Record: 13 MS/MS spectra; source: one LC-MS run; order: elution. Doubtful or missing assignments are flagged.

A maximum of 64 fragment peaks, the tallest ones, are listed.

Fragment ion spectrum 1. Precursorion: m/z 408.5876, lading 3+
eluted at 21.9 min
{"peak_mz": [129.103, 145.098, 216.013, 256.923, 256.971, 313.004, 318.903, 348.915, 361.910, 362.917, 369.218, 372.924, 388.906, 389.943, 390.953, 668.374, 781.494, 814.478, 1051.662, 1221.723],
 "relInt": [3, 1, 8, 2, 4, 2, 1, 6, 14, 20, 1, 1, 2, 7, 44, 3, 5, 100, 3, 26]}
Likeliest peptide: TAAAKPAVKPAAK
Confidence: about even, 60%
Other contenders: -
Assigned peaks:
  145.098 y3(2+)
  781.494 y8
  1051.662 y11
  129.103 y1-18
  369.218 y4-17

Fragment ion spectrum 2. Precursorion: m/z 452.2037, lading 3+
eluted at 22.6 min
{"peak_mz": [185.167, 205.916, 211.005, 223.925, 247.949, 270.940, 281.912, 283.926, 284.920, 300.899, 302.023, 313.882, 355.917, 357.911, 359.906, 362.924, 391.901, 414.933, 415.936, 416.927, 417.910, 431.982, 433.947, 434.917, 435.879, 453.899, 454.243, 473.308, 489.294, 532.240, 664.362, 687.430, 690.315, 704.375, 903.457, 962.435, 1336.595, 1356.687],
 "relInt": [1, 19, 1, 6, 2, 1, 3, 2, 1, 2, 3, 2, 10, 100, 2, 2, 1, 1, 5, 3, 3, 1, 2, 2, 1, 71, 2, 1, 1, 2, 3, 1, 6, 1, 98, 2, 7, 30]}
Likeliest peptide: QYTDENDTRGR
Confidence: more likely than not, 65%
Other contenders: -
Assigned peaks:
  489.294 y4
  962.435 y8
  532.240 y9(2+)

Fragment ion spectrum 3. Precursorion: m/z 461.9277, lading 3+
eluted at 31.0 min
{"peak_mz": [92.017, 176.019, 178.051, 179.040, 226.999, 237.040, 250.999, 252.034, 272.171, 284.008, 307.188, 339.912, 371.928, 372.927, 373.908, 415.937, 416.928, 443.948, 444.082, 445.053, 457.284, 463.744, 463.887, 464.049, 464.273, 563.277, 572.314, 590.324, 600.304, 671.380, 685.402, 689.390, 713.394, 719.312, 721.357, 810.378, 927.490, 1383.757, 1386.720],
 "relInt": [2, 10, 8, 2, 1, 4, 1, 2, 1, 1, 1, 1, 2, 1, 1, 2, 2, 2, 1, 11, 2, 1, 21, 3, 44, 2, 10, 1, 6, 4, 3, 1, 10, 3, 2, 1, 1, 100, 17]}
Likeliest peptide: unknown

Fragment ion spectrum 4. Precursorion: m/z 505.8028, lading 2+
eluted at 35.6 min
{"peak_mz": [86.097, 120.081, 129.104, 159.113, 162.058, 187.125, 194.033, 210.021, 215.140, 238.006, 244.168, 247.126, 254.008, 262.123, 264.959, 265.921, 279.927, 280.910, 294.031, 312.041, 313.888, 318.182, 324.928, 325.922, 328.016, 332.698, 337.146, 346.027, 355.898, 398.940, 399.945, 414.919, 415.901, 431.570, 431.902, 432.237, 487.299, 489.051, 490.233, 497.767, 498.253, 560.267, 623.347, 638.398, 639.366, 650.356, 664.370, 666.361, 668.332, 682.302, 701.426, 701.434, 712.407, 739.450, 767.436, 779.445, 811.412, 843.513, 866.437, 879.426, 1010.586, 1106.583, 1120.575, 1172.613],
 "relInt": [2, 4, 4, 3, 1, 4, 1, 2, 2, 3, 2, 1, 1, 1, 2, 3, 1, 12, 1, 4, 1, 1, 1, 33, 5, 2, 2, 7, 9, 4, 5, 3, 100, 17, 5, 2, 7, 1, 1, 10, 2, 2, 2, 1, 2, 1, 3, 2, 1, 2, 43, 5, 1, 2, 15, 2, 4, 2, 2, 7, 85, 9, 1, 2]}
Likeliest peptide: no confident match

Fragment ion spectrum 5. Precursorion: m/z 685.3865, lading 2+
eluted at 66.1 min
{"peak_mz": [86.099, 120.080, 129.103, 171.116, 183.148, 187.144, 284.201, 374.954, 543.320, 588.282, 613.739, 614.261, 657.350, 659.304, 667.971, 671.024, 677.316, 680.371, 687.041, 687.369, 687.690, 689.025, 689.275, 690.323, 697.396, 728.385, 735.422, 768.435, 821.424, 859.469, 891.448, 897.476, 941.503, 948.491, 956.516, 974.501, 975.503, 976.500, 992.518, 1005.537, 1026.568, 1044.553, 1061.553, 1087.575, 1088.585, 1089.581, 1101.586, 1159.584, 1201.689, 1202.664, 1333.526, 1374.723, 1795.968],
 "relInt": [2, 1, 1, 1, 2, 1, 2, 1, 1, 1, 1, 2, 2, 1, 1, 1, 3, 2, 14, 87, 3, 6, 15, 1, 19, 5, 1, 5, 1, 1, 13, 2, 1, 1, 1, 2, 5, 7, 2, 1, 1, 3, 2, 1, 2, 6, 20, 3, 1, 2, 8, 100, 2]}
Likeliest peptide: unidentified

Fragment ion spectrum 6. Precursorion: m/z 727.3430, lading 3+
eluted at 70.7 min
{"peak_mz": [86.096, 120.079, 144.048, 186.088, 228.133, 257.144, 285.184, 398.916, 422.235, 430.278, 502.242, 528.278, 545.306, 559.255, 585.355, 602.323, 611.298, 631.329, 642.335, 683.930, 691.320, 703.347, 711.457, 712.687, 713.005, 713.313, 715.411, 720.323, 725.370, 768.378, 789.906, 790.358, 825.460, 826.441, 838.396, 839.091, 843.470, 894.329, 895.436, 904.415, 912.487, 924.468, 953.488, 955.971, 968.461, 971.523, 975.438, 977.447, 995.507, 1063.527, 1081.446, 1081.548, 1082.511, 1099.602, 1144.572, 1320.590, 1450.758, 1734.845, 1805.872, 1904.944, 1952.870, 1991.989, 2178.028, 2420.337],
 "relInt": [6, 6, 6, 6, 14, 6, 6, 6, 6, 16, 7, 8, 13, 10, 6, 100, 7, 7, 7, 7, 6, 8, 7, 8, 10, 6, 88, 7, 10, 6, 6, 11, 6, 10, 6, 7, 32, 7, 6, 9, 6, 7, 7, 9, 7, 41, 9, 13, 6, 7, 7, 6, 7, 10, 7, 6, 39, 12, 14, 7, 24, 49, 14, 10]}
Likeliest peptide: none found

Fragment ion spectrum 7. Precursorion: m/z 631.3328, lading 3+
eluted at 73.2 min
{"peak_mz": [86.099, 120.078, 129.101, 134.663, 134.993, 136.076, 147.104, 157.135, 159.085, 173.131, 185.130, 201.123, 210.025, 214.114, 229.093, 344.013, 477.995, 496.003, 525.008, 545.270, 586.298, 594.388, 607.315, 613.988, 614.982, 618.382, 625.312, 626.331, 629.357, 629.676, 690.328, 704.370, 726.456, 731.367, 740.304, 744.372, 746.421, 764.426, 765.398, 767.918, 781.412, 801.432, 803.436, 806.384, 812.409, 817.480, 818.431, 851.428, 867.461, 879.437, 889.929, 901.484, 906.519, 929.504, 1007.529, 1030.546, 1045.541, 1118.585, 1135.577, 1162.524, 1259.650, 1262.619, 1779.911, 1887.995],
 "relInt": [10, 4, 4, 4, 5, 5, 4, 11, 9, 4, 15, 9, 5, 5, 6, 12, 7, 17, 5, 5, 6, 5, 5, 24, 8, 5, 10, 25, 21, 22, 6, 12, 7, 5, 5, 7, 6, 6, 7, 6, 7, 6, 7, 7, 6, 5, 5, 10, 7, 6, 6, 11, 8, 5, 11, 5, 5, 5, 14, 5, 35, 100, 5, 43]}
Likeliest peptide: unassigned

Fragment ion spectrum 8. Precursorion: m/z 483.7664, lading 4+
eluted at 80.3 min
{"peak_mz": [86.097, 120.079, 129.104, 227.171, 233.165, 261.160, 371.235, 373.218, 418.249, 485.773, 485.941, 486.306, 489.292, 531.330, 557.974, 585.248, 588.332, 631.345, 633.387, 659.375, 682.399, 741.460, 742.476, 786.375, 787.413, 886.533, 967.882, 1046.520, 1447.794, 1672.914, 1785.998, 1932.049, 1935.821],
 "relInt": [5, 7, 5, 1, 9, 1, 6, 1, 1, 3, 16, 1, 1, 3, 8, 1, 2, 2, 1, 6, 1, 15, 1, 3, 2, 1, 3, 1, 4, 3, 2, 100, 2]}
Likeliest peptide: FIDAEKGVADVKAALEGAK
Confidence: about even, 60%
Other contenders: -
Assigned peaks:
  588.332 y6
  659.375 y7
  886.533 y9
  557.974 y17(3+)
  261.160 b2
  1046.520 b10
  129.104 y1-18
  233.165 a2
  1932.049 precursor
  86.097 immonium L/I
  120.079 immonium F

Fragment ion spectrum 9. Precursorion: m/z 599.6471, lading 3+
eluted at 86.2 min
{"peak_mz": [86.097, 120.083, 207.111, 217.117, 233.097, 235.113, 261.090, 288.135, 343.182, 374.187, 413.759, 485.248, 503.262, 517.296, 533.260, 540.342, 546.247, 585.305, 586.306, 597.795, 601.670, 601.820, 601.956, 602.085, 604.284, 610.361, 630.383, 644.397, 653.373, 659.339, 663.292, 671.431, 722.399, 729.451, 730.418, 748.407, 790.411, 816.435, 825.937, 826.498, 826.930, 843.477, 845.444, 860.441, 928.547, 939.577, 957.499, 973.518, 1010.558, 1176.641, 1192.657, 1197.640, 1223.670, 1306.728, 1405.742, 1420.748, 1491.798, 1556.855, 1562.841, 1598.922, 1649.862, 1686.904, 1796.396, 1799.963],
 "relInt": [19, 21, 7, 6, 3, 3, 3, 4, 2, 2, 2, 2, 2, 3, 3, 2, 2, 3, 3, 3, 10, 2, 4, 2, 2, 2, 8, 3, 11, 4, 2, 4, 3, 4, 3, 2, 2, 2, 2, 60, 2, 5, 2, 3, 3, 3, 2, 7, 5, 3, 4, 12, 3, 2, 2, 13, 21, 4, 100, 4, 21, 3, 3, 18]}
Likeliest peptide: FSAADIAFTSDLINRR
Confidence: more likely than not, 80%
Other contenders: -
Assigned peaks:
  671.431 y5
  1192.657 y10
  653.373 y11(2+)
  1420.748 y12
  1491.798 y13
  1562.841 y14
  1649.862 y15
  540.342 y4-18
  957.499 y8-17
  816.435 y15-18(2+)
  288.135 b3-18
  207.111 a2
  86.097 immonium L/I
  120.083 immonium F

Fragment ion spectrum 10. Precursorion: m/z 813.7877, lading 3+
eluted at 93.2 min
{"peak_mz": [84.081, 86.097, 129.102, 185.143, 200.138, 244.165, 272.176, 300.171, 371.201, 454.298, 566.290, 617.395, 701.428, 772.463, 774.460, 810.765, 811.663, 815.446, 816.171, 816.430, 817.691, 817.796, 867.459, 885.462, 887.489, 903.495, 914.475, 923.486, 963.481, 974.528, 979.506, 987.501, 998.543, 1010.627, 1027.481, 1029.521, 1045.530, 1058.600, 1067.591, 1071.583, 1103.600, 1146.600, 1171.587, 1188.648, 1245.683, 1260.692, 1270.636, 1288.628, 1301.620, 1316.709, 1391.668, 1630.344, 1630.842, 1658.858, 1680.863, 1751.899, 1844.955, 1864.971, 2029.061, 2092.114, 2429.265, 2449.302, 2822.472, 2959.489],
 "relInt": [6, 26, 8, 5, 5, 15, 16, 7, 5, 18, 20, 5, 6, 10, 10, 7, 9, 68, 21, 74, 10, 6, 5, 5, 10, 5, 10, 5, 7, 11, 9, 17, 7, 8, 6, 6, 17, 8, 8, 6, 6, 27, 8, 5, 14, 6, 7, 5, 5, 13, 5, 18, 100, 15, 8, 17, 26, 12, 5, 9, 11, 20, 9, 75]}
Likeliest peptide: not identified

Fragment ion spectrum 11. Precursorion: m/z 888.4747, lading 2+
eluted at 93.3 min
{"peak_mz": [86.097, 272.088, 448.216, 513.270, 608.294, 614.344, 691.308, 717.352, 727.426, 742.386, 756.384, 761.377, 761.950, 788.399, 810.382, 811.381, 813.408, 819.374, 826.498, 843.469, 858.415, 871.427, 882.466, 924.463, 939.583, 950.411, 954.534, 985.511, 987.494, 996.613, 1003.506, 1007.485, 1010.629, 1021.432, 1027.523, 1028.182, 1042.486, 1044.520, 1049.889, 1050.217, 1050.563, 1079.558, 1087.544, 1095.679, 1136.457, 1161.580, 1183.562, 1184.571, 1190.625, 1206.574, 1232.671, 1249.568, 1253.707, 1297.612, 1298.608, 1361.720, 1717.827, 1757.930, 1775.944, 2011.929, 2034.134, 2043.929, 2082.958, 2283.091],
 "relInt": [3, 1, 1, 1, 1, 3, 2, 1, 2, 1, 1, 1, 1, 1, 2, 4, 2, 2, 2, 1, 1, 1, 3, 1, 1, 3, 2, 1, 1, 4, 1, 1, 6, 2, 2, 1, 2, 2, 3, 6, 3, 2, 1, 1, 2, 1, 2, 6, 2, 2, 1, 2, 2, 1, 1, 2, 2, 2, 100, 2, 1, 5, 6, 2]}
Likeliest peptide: unassigned

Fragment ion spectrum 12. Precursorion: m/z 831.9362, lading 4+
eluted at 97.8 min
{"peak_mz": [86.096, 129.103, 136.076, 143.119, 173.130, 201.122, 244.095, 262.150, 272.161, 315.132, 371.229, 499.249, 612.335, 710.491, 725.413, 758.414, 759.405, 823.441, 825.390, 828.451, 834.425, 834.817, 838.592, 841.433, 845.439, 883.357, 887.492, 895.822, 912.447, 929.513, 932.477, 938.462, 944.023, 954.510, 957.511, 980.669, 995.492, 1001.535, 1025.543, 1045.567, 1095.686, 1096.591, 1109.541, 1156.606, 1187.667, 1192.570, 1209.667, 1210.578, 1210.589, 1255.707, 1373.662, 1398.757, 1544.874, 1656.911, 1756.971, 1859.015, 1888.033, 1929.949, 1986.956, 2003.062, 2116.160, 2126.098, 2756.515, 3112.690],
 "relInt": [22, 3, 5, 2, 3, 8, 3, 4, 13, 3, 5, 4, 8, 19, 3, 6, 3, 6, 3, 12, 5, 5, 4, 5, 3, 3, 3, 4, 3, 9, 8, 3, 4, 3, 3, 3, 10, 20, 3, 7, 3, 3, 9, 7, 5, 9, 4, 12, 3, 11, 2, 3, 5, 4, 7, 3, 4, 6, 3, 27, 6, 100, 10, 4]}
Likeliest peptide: not identified

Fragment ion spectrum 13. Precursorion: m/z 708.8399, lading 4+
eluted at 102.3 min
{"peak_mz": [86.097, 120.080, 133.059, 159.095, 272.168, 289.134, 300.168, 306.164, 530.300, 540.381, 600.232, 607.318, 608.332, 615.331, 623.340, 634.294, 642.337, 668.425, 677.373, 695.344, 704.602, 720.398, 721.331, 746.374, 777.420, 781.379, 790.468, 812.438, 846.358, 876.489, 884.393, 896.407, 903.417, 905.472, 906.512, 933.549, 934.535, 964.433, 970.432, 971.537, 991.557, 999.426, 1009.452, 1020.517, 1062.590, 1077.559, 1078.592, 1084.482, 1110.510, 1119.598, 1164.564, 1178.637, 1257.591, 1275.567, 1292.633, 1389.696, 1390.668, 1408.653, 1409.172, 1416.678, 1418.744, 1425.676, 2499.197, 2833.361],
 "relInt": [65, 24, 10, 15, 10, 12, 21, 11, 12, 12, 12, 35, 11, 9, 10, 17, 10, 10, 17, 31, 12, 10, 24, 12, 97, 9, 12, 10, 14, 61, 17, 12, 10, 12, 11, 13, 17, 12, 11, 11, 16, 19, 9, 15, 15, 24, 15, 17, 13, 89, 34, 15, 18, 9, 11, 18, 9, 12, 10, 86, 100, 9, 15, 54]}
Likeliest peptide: unknown

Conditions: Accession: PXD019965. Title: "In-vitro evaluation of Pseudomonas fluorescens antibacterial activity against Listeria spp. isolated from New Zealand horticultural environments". The sample under study is from Pseudomonas fluorescens. Pseudomonas fluorescens isolates from an apple packhouse that inhibit Listeria on solid media were profiled by whole-cell lysate proteomics to compare secretion system proteins, especially the type VI secretion system, among strains. Four strains were analysed. Sample details: material: cells; medium: BHI broth; time: 24 h growth; extract: whole-cell lysate, tryptic digest. Digestion: trypsin. Which instrument? TripleTOF 6600.